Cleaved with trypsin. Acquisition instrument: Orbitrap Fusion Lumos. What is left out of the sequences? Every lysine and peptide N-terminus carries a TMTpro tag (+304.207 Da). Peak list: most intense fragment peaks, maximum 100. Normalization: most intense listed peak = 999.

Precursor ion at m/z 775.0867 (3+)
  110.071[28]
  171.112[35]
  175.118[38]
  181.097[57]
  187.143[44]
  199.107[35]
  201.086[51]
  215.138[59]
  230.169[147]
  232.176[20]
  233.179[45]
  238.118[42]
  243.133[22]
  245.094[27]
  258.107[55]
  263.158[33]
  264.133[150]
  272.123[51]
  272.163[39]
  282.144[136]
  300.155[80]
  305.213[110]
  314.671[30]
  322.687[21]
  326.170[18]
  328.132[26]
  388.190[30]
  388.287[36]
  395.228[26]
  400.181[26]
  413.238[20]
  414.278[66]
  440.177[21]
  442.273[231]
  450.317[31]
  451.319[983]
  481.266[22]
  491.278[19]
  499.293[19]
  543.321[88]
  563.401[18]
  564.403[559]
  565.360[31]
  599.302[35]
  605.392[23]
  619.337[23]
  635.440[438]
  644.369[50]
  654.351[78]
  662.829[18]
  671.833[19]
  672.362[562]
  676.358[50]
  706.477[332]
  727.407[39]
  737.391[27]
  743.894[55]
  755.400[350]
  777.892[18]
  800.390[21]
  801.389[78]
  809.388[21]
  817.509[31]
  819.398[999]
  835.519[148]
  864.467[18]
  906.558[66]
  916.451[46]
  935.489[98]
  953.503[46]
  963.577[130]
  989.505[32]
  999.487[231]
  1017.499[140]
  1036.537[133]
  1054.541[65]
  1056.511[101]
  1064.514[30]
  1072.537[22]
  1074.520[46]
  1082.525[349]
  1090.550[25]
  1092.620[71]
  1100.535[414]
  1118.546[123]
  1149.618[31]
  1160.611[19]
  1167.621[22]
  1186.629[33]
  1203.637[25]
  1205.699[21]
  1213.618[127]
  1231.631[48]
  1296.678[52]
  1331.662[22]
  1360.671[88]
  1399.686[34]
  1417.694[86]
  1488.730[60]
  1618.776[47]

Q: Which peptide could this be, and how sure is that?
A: HTEM(ox)PTTLEGAEAAIK
Posterior probability: 99%

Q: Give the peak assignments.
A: 451.319 is y1 | 564.403 is y2 | 635.440 is y3 | 706.477 is y4 | 835.519 is y5 | 906.558 is y6 | 963.577 is y7 | 1092.620 is y8 | 1205.699 is y9 | 442.273 is b1 | 543.321 is b2 | 272.163 is b2++ | 672.362 is b3 | 819.398 is b4 | 916.451 is b5 | 1017.499 is b6 | 1118.546 is b7 | 1231.631 is b8 | 1360.671 is b9 | 1417.694 is b10 | 1488.730 is b11 | 809.388 is b12++ | 817.509 is y5-H2O | 263.158 is b2-H2O++ | 654.351 is b3-H2O | 755.400 is b4-CH4SO | 801.389 is b4-H2O | 953.503 is b6-CH4SO | 999.487 is b6-H2O | 1054.541 is b7-CH4SO | 1100.535 is b7-H2O | 1213.618 is b8-H2O | 1296.678 is b9-CH4SO | 671.833 is b9-H2O++ | 1399.686 is b10-H2O | 800.390 is b12-H2O++ | 414.278 is a1 | 644.369 is a3 | 989.505 is a6 | 1090.550 is a7 | 1203.637 is a8 | 171.112 is int. PT-CO | 181.097 is int. PT-H2O | 187.143 is int. TL-CO | 199.107 is int. PT | 201.086 is int. AE | 215.138 is int. TL | 243.133 is int. LE | 245.094 is int. M(ox)P | 258.107 is int. EGA | 272.123 is int. AEA | 282.144 is int. PTT-H2O | 300.155 is int. PTT | 413.238 is int. PTTL | 599.302 is int. PTTLEG | 110.071 is Imm-H | 305.213 is tag ion

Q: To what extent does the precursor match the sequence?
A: From the calculated m/z, 775.0868, an error of -0.2 ppm follows.

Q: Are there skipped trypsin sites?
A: Missed sites: 0.

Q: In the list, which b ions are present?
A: b1, b2, b3, b4, b5, b6, b7, b8, b9, b10, b11 and b12.